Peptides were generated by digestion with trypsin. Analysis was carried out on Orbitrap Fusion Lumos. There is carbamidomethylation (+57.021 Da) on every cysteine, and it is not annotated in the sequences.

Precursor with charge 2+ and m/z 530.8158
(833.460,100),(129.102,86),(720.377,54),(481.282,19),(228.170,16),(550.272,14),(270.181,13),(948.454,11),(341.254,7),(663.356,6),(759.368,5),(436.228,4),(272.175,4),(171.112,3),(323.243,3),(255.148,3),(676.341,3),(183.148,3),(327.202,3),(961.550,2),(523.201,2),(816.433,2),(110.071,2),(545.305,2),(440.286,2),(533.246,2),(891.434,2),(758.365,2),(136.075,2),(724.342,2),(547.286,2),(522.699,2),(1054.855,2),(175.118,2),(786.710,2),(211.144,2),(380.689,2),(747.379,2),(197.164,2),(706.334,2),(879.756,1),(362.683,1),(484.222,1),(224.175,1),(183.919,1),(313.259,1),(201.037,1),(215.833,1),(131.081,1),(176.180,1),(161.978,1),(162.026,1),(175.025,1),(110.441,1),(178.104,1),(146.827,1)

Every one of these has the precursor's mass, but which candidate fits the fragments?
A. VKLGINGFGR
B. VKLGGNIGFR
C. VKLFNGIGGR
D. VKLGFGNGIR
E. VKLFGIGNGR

Answer: A
The counts of b and y ions that match are 10 for A, 8 for B, 7 for C, 8 for D and 7 for E.

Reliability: confident
Interpreted peaks: y1 175.118, b2-NH3 211.144, b2 228.170, a3 313.259, b3-H2O 323.243, b3 341.254, y4 436.228, y9²⁺ 481.282, y5-NH3 533.246, y5 550.272, y6 663.356, y7 720.377, y8-NH3 816.433, y8 833.460, y9 961.550
Looks chimeric with: IGGSAMDAIAR, charge 2, m/z 531.27; its peaks: b2 171.112, y5 545.305, y6 676.341, y7 747.379, y9 891.434, y10 948.454